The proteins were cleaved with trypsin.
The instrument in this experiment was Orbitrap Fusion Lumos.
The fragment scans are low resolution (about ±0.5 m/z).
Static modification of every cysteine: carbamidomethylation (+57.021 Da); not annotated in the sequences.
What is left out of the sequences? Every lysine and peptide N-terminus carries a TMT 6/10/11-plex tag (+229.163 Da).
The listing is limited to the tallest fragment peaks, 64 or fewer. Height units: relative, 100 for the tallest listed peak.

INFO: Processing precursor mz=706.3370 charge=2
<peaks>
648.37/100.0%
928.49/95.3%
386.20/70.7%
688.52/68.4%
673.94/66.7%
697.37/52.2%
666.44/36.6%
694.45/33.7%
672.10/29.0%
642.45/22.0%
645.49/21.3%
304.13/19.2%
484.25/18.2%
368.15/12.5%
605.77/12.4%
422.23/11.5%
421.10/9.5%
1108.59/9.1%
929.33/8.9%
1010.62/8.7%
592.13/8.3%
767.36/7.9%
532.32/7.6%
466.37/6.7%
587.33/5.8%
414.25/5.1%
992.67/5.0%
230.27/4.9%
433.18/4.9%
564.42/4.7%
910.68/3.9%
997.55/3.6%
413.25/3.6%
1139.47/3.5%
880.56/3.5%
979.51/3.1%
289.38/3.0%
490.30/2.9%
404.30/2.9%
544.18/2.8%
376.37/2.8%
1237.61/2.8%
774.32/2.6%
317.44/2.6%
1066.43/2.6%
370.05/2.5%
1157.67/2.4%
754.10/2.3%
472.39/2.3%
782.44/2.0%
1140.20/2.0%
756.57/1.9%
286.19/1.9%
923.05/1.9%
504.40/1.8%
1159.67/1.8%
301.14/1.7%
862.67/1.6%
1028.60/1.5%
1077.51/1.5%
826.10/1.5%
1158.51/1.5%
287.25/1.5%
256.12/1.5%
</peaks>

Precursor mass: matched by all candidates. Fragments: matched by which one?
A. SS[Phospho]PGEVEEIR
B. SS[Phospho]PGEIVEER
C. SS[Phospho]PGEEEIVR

SS[Phospho]PGEIVEER, candidate B. b and y ions matched in the spectrum: 7 for A, 13 for B and 7 for C.

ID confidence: confident
Labelled peaks: 289.38 is a1, 304.13 is y2, 386.20 is b2-H3PO4, 433.18 is y3, 466.37 is b2-H2O, 484.25 is b2, 532.32 is y4, 645.49 is y5, 697.37 is precursor-H2O^2, 767.36 is b5, 774.32 is y6, 782.44 is b6-H3PO4, 880.56 is b6, 928.49 is y8, 929.33 is y8 iso1, 979.51 is b7, 997.55 is y9-H3PO4, 1010.62 is b8-H3PO4, 1077.51 is y9-H2O, 1108.59 is b8, 1237.61 is b9